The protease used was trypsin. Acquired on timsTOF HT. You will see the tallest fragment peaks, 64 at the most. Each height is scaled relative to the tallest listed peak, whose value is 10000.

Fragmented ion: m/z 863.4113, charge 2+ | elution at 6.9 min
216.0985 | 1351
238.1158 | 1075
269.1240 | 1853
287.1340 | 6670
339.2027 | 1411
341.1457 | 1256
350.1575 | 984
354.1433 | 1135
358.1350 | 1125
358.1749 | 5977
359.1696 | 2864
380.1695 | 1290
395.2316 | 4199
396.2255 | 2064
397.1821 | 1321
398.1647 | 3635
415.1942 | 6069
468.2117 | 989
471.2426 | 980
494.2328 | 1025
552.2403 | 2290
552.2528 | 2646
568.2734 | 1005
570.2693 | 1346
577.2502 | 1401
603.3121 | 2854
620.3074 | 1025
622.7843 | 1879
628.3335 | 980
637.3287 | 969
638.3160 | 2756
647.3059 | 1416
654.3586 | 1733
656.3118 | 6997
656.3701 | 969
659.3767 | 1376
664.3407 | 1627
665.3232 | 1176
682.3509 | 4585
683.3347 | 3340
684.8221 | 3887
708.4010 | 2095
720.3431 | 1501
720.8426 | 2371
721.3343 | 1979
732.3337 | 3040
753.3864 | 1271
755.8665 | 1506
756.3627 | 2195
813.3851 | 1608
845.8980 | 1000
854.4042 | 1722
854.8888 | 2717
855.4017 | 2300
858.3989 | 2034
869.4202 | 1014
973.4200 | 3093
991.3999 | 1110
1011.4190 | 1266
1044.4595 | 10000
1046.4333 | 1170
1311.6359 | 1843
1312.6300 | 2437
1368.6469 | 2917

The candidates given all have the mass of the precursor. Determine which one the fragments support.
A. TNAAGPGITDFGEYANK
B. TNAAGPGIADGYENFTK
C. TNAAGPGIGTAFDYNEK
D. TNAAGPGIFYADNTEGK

B. Compare the matched b and y ions: 12 for A, 17 for B, 13 for C and 12 for D.

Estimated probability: 99%
Annotated peaks:
1044.4595  y(9)
656.3118  y(12)(2+)
287.1340  b(3)
415.1942  b(5)
358.1749  b(4)
682.3509  b(8)
395.2316  y(3)
684.8221  y(13)(2+)
398.1647  b(5)-17
973.4200  y(8)
1368.6469  y(13)
638.3160  y(5)
854.8888  precursor-17(2+)
1312.6300  y(12) 13C
720.8426  y(14)(2+) 13C
552.2403  b(7)-17
756.3627  y(15)(2+) 13C
858.3989  y(7)
269.1240  b(3)-18
1311.6359  y(12)
654.3586  a(8)
854.4042  precursor-18(2+)
664.3407  b(8)-18
755.8665  y(15)(2+)
720.3431  y(14)(2+)
647.3059  y(12)-18(2+)
339.2027  internal-PGIA
216.0985  b(2)
570.2693  y(10)-18(2+)
397.1821  b(5)-18
753.3864  b(9)
341.1457  b(4)-17
665.3232  b(8)-17
494.2328  b(6)-18
620.3074  y(5)-18